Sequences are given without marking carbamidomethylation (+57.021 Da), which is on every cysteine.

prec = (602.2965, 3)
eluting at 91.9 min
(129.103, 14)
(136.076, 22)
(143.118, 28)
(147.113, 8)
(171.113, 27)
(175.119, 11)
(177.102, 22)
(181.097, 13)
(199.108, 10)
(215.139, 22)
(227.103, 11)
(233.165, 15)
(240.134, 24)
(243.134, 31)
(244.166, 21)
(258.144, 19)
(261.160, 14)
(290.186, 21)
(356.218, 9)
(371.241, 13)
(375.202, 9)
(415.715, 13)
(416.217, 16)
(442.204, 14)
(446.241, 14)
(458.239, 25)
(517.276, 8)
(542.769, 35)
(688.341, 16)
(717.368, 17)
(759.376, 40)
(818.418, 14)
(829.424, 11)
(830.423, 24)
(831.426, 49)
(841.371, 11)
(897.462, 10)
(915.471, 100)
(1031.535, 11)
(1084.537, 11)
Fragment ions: no assignments
Candidate: unknown
Measured neutral mass: 1803.868 Da

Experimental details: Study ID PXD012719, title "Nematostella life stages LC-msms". Species sampled: Nematostella vectensis. The sample was digested using trypsin. Acquired on Q Exactive with HCD.